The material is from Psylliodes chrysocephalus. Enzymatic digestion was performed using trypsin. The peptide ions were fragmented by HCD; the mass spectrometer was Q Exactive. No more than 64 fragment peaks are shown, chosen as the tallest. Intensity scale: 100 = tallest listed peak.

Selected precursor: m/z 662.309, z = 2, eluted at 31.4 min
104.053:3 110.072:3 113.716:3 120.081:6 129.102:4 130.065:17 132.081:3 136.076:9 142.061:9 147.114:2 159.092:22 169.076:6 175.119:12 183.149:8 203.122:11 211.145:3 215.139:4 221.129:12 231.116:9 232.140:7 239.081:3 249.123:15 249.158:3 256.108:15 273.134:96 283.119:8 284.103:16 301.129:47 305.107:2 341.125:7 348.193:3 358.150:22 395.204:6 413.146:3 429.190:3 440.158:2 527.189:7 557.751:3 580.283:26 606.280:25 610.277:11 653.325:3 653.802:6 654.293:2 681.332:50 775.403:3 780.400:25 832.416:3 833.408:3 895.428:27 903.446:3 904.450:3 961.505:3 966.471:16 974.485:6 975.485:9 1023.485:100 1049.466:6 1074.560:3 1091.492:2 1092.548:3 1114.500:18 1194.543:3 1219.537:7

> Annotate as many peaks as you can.
175.119: y1 | 232.140: y2 | 395.204: y3 | 580.283: y5 | 681.332: y6 | 780.400: y7 | 895.428: y8 | 966.471: y9 | 1023.485: y10 | 301.129: b2 | 358.150: b3 | 429.190: b4 | 283.119: b2-H2O | 284.103: b2-NH3 | 341.125: b3-NH3 | 527.189: b5-NH3 | 273.134: a2 | 136.076: Y immonium | 159.092: W immonium

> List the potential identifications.
NWGADVTGQYGR
Probability: 0.99
Next best: n/a

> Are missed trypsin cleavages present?
No, none.